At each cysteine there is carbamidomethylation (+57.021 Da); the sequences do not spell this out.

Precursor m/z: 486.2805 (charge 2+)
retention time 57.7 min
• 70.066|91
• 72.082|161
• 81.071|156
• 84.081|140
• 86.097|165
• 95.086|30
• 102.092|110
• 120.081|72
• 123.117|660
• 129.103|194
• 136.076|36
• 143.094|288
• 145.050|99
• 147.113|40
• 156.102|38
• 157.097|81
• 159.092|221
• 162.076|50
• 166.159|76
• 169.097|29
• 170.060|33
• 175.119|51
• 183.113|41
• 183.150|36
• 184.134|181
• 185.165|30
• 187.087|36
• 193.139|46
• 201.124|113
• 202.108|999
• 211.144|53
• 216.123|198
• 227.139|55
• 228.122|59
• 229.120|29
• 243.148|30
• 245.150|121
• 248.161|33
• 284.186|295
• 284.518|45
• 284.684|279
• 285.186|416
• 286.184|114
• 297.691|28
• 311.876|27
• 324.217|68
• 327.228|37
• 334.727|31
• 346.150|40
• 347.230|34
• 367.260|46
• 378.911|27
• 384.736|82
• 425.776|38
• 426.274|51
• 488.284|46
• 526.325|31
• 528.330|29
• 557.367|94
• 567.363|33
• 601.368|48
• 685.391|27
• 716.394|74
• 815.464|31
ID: GVVDIEALR
How sure: 90%
PTMs: none
Molecular formula: C42H74N12O14
Monoisotopic mass: 970.5447 Da
Mass error: +1.7 ppm
Matched intensity: 12%
Backbone bonds with an ion: 5 of 8
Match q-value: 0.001
Protein match: UDP-glucose 6-dehydrogenase (UGD, D7FGR7)
Peaks accounted for:
72.082,immonium V
86.097,immonium L/I
129.103,a2
157.097,b2
175.119,y1
488.284,y4
601.368,y5
716.394,y6
815.464,y7

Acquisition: The sample is from Ectocarpus siliculosus. Sample conditions: strain: Ec32; material: histones from isolated nuclei; extract: acid-extracted histones, SDS-PAGE gel band, protease digest. The digesting enzyme was trypsin. The fragmentation method was HCD, and the measurements were made on Q Exactive HF-X.